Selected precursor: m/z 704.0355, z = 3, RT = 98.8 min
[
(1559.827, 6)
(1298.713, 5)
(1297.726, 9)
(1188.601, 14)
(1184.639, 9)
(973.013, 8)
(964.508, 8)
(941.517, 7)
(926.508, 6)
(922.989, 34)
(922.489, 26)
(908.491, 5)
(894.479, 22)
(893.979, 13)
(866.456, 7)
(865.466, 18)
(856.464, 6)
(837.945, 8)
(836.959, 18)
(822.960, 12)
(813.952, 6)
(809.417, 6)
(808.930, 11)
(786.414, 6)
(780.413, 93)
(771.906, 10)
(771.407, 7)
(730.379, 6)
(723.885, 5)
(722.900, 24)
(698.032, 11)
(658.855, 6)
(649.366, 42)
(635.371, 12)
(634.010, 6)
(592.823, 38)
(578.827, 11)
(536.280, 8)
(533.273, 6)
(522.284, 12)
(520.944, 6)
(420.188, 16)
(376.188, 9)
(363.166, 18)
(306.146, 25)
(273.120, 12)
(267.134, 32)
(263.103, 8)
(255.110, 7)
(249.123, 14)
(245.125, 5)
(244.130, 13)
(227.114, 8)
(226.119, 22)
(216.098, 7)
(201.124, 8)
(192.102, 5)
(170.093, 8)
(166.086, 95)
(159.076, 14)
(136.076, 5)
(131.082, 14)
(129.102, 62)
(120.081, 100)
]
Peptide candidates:
1. DKKGSGERNVLIFDLGGGTF - 0.98
Explained intensity: 75%
Order taken from the database: D1-K2, K3-V10
Interpreted peaks:
  120.081 imm. F
  166.086 y1+
  780.413 b14++
  649.366 b12++
  592.823 b11++
  922.989 b18++ iso1
  267.134 y2+
  922.489 b18++
  306.146 y3-H2O+
  722.900 b13++
  894.479 b17++ iso1
  226.119 b2-H2O+
  363.166 y4-H2O+
  865.466 b16++
  836.959 b15++
  420.188 y5-H2O+
  249.123 y2-H2O+
  159.076 internal-GT
  131.082 internal-GT-CO
  244.130 b2+
  893.979 b17++
  273.120 internal-GGGT
  698.032 p-H2O+++
  771.906 b14-NH3++
  1297.726 b12+
  376.188 internal-IFD
  1184.639 b11+
  536.280 b10++
  973.013 b19++
  263.103 internal-FD
  216.098 internal-GGT
  771.407 b14-H2O++
  856.464 b16-H2O++
  1559.827 b14+
  533.273 y6-H2O+

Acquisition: organism=Trichoplusia ni. Conditions of this sample: strain: High Five cells; material: purified recombinant human UBR4/KCMF1/CALM1 complex with copurified insect proteins; extract: HisTrap affinity and size-exclusion purification. The peptides come from proteins digested with Asp-N. MS instrument: Orbitrap Exploris 480 | fragmentation: HCD.